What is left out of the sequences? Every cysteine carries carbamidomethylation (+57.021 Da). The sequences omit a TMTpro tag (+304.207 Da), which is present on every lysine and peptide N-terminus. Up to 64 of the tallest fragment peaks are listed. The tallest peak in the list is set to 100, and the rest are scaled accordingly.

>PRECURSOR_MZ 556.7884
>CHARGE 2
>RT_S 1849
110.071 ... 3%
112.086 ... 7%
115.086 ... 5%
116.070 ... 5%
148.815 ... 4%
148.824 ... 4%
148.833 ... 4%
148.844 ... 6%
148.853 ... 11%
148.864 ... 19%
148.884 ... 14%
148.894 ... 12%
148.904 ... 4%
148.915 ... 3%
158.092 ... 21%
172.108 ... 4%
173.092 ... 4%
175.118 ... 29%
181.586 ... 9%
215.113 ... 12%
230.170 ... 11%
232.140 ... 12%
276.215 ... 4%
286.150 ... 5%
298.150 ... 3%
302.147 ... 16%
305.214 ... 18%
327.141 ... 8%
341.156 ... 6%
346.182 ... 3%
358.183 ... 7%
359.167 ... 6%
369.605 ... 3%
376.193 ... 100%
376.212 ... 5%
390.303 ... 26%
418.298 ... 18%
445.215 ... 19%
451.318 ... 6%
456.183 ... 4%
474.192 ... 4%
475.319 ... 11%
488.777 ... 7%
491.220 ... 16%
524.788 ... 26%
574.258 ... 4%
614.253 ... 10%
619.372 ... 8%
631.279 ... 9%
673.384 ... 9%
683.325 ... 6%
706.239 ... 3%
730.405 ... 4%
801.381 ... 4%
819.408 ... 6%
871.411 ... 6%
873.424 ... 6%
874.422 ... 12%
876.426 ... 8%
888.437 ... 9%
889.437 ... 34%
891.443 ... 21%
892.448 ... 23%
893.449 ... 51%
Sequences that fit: {"IGM(+15.99)DGSGR": "very high"}
Modified residues: oxidation on M3 | Elemental formula: C38[13C]7H78N12[15N]2O16S | Theoretical neutral mass: 1111.5616 Da | Cleavages seen: 6 of 7 | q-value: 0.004 | Taxon: Mus musculus | Precursor neutral mass: 1111.562 Da | Residues whose order the peaks leave open: G5-S6
Explained peaks:
ion	m/z
immonium R-NH3	112.09
y1-NH3	158.09
y1	175.12
y2-NH3	215.11
y2	232.14
y3-NH3	302.15
whole tag	305.21
y4-H2O	358.18
y4-NH3	359.17
y4	376.19
a1	390.30
b1	418.30
y5-NH3	474.19
b2	475.32
y5	491.22
parent-CH4SO 2+	524.79
y6-CH4SO	574.26
y7-CH4SO	631.28
b4-CH4SO	673.38
b5-CH4SO	730.41

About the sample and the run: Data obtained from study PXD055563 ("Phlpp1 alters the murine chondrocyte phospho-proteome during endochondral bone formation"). organism=Mus musculus. Enzyme: trypsin. The mass spectrometer used for acquisition was Orbitrap Fusion Lumos.